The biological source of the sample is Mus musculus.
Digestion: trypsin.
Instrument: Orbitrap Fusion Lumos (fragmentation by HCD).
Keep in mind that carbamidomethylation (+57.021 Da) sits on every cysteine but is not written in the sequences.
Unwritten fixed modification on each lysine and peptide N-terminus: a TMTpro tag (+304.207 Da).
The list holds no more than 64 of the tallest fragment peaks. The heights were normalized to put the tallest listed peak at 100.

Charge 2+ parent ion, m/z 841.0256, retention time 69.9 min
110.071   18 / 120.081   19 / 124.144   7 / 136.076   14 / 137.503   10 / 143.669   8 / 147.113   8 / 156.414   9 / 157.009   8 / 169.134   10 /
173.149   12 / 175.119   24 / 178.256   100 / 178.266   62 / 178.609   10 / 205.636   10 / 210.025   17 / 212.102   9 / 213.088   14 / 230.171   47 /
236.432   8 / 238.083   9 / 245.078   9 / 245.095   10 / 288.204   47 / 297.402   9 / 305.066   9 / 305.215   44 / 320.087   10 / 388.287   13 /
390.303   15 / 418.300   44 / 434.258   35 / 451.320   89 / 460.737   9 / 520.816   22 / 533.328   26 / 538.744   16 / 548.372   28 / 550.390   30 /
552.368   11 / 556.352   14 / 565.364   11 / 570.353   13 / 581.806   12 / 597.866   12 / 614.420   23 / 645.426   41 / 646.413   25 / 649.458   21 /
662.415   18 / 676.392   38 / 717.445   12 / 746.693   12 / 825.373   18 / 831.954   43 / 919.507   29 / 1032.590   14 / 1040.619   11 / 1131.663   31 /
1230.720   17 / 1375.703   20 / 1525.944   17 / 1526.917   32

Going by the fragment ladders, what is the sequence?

Precursor record: m/z 841.0256 | charge 2+ | neutral mass 1680.037 Da.

The y-ion series, read from the C-terminus, with a start of 19.018 (water plus a proton):
y1 451.320: +432.302 = K(+304.21)
y2 550.390: +99.070 = V
y3 649.458: +99.068 = V
The whole peptide (MH+) lies 1031.59 above the last y ion, matching an unassigned stretch

The b series goes from the N-terminus, and its starting value is a proton (1.007):
b1 434.258: +433.251 = E with the terminal +304.21
b2 533.328: +99.070 = V
b3 646.413: +113.085 = L/I
b4 717.445: +71.032 = A
b6 919.507: +202.062 = a gap consistent with A + M, or D + S
b7 1032.590: +113.083 = L/I
b8 1131.663: +99.073 = V
b9 1230.720: +99.057 = V
Remaining mass between the last b ion and MH+ - H2O: 432.31 = K(+304.21)

Sequence with mass gaps: EVLA[gap 202.062]LVVK. Each L may be isoleucine.

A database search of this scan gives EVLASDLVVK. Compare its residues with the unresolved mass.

The gap of 202.062 is SD, calculated 202.059.
Whole peptide: calculated 1680.032 Da, measured 1680.037.

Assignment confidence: confident
Peak annotations: 451.320 is y1, 550.390 is y2, 649.458 is y3, 434.258 is b1, 533.328 is b2, 646.413 is b3, 717.445 is b4, 919.507 is b6, 1032.590 is b7, 1131.663 is b8, 1230.720 is b9, 305.215 is intact tag